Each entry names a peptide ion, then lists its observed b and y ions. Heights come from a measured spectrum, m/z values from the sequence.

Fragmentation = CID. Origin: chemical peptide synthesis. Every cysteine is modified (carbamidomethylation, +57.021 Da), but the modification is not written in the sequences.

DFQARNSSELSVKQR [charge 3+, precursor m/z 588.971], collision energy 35
617.373;100 "y_5"
751.905;61 "y_13^2+"
431.272;51 "y_3"
687.876;51 "y_12^2+"
1035.449;50 "b_9"
365.732;46 "y_6^2+"
530.341;43 "y_4"
618.286;42 "b_11^2+"
618.299;42 "b_5"
730.457;39 "y_6"
309.190;18 "y_5^2+"
309.653;18 "b_5^2+"
303.178;16 "y_2"
859.500;12 "y_7"
652.357;12 "y_11^2+"
574.307;12 "y_10^2+"
574.770;12 "b_10^2+"
906.406;12 "b_8"
518.228;9 "b_9^2+"
732.342;8 "b_6"
819.374;8 "b_7"
1148.533;7 "b_10"
263.103;7 "b_2"
473.769;6 "y_8^2+"
795.897;5 "b_14^2+"
391.161;5 "b_3"
517.285;5 "y_9^2+"
265.674;4 "y_4^2+"
175.119;4 "y_1"
430.253;4 "y_7^2+"
946.532;4 "y_8"
1334.634;4 "b_12"
462.198;3 "b_4"
453.707;3 "b_8^2+"
1235.565;3 "b_11"
410.191;2 "b_7^2+"
216.140;2 "y_3^2+"
1033.564;1 "y_9"
667.820;1 "b_12^2+"
825.440;1 "y_14^2+"
1147.607;1 "y_10"
1462.729;1 "b_13"

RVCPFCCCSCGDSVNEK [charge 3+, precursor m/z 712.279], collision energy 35
694.245;100 "b_10^2+"
691.326;39 "y_6"
860.315;29 "y_14^2+"
748.347;27 "y_7"
416.207;21 "b_3"
995.410;21 "y_9"
873.320;20 "b_14^2+"
658.239;16 "y_11^2+"
660.329;16 "b_5"
570.714;15 "b_8^2+"
908.378;15 "y_8"
614.230;15 "b_9^2+"
930.341;14 "b_15^2+"
738.255;13 "y_12^2+"
820.359;13 "b_6"
576.299;12 "y_5"
994.862;10 "b_16^2+"
780.269;9 "b_12^2+"
940.330;9 "y_15^2+"
980.390;9 "b_7"
390.198;9 "y_3"
498.209;8 "y_9^2+"
823.785;8 "b_13^2+"
490.699;6 "b_7^2+"
1155.441;5 "y_10"
410.683;5 "b_6^2+"
454.693;5 "y_8^2+"
489.267;4 "y_4"
578.224;4 "y_10^2+"
811.789;4 "y_13^2+"
1315.471;4 "y_11"
1140.421;4 "b_8"
513.260;3 "b_4"
330.668;2 "b_5^2+"
276.155;2 "y_2"
1227.453;2 "b_9"
722.756;2 "b_11^2+"
256.177;2 "b_2"
257.134;1 "b_4^2+"
989.865;1 "y_16^2+"
245.137;1 "y_4^2+"
346.167;1 "y_6^2+"
1475.502;1 "y_12"
1559.532;1 "b_12"
1387.483;1 "b_10"

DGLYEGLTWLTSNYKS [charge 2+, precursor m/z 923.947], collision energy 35
1099.542;100 "y_9"
699.331;96 "y_6"
998.494;88 "y_8"
1269.647;81 "y_11"
812.415;73 "y_7"
1148.562;59 "b_10"
598.283;59 "y_5"
849.399;44 "b_8"
781.380;43 "y_13^2+"
1249.610;40 "b_11"
1398.690;40 "y_12"
1613.748;38 "b_14"
748.351;36 "b_7"
871.425;25 "b_15^2+"
1035.478;24 "b_9"
511.251;19 "y_4"
578.246;16 "b_5"
1212.626;16 "y_10"
397.208;13 "y_3"
1561.753;11 "y_13"
1336.642;9 "b_12"
866.433;8 "y_15^2+"
449.203;8 "b_4"
1450.685;8 "b_13"
286.140;7 "b_3"
635.267;6 "b_6"
635.327;6 "y_11^2+"
837.922;6 "y_14^2+"
550.275;5 "y_9^2+"
1741.843;1 "b_15"
1674.837;1 "y_14"

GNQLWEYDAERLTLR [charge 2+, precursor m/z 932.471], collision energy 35
858.516;100 "y_7"
658.436;24 "y_5"
568.807;23 "y_9^2+"
502.335;18 "y_4"
429.761;17 "y_7^2+"
1689.823;16 "b_14"
782.910;14 "y_12^2+"
726.367;13 "y_11^2+"
1136.606;12 "y_9"
728.336;11 "b_6"
846.939;10 "y_13^2+"
599.294;10 "b_5"
1206.506;10 "b_10"
1362.607;9 "b_11"
1006.427;8 "b_8"
300.130;8 "b_3"
413.214;6 "b_4"
1077.464;6 "b_9"
973.543;6 "y_8"
891.400;6 "b_7"
389.251;5 "y_3"
1576.739;4 "b_13"
633.328;4 "y_10^2+"
1475.691;4 "b_12"
1265.648;4 "y_10"
1451.728;3 "y_11"
787.478;3 "y_6"
487.275;2 "y_8^2+"
288.203;2 "y_2"
788.873;1 "b_13^2+"
1564.812;1 "y_12"
738.349;1 "b_12^2+"
845.415;1 "b_14^2+"
681.807;1 "b_11^2+"
1692.870;1 "y_13"

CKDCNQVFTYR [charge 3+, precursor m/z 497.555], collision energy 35
586.298;100 "y_4"
453.184;47 "b_7^2+"
403.650;41 "b_6^2+"
404.160;41 "b_3"
439.230;27 "y_3"
685.367;23 "y_5"
293.653;7 "y_4^2+"
806.292;7 "b_6"
526.718;5 "b_8^2+"
343.187;4 "y_5^2+"
339.620;3 "b_5^2+"
338.182;3 "y_2"
905.360;3 "b_7"
678.233;2 "b_5"
289.133;2 "b_2"
464.238;2 "y_7^2+"
601.767;2 "y_9^2+"
564.190;2 "b_4"
813.425;1 "y_6"
175.119;1 "y_1"
577.242;1 "b_9^2+"
544.253;1 "y_8^2+"
665.814;1 "y_10^2+"
220.119;1 "y_3^2+"
202.584;1 "b_3^2+"
1052.429;1 "b_8"
927.468;1 "y_7"

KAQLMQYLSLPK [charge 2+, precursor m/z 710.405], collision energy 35
1176.645;100 "b_10"
979.528;53 "y_8"
244.166;53 "y_2"
1291.708;42 "y_11"
1092.612;35 "y_9"
848.488;35 "y_7"
1220.671;24 "y_10"
444.282;24 "y_4"
976.528;24 "b_8"
1063.560;20 "b_9"
720.429;20 "y_6"
572.323;15 "b_5"
557.366;13 "y_5"
863.444;10 "b_7"
441.282;10 "b_4"
357.250;10 "y_3"
700.381;10 "b_6"
328.198;4 "b_3"
646.358;3 "y_11^2+"
532.284;2 "b_9^2+"
610.839;2 "y_10^2+"
432.226;1 "b_7^2+"
200.139;1 "b_2"
490.268;1 "y_8^2+"
488.768;1 "b_8^2+"
546.810;1 "y_9^2+"
1273.697;1 "b_11"
350.694;1 "b_6^2+"

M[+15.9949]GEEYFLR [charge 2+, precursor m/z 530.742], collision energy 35
727.377;100 "y_5"
598.335;75 "y_4"
435.271;65 "y_3"
334.107;35 "b_3"
288.203;28 "y_2"
856.420;26 "y_6"
463.149;23 "b_4"
913.441;20 "y_7"
205.064;19 "b_2"
626.213;14 "b_5"
175.119;12 "y_1"
886.365;11 "b_7"
773.281;8 "b_6"
428.714;2 "y_6^2+"
457.224;1 "y_7^2+"
299.671;1 "y_4^2+"
364.192;1 "y_5^2+"